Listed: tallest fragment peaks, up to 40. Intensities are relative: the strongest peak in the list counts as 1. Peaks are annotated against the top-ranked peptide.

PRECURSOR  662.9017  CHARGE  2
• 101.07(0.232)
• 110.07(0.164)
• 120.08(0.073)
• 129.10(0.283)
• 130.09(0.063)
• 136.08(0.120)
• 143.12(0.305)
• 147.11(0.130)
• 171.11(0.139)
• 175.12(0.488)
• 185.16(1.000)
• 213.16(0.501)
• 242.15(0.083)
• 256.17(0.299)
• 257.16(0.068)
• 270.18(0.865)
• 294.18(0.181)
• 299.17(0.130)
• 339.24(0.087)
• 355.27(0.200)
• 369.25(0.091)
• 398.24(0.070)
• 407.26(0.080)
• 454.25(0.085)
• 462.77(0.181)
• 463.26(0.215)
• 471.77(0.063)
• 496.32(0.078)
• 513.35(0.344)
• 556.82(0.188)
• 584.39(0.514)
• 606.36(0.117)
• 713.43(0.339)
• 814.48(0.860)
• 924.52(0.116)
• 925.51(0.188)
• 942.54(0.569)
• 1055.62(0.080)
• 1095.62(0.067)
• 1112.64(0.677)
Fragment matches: imm(Q) = 101.07; internal GL-CO = 143.12; internal GL = 171.11; y1 = 175.12; a2 = 185.16; b2 = 213.16; internal LQ = 242.15; b3 = 270.18; internal GLQ = 299.17; internal PLK = 339.24; internal VGLQ = 398.24; y8-H2O++ = 462.77; y8-NH3++ = 463.26; y8++ = 471.77; y4-NH3 = 496.32; y4 = 513.35; y10++ = 556.82; y5 = 584.39; y11++ = 606.36; y6 = 713.43; y7 = 814.48; y8-H2O = 924.52; y8-NH3 = 925.51; y8 = 942.54; y9 = 1055.62; y10-NH3 = 1095.62; y10 = 1112.64
Ranked matches:
1) IVGLQTEAPLKR - 99%
Mods: none
Chemical formula: C59H105N17O17
Calculated monoisotopic mass: 1323.7874 Da
Precursor mass error: +1.1 ppm
Matched intensity: 82%
Bond coverage: 9 of 11
Precursor neutral mass: 1323.789 Da
Order taken from the database: P9-K11

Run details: The sample comes from Escherichia coli. The enzyme used for digestion was trypsin. Instrument: Q Exactive, HCD.